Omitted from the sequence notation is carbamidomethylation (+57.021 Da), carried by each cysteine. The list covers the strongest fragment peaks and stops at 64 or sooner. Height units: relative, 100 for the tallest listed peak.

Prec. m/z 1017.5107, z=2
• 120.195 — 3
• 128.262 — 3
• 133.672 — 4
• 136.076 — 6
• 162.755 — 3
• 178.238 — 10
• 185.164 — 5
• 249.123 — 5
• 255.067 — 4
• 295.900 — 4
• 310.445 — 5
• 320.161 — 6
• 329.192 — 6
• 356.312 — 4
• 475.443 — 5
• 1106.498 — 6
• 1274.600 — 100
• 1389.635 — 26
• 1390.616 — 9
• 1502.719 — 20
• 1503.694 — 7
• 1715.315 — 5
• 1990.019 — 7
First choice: LVTFALDPAEQASSSTSPGR (high)
Molecular formula: C87H140N24O32
Bonds covered: 5 of 19
Species: Trichoplusia ni
Stretches of unproven order: L1-A5, P8-A9, E10-S17, P18-R20
Ion assignments:
329.19  y3 +PGR
1106.50  y11
1274.60  y13 +PA
1389.64  y14 +D
1502.72  y15 +L
185.16  a2
249.12  int TF
320.16  int TFA

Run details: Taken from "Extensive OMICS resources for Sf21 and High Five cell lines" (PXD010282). Species listed for the study: Spodoptera frugiperda and Trichoplusia ni. Sample conditions: strain: High Five; material: cells; extract: tryptic peptides, high pH reversed-phase prefractionated; method: MaxQuant Andromeda peak list, HCD FTMS. The protease here was trypsin. Processing: isotope clusters collapsed and converted to charge 1; other peaks left as measured.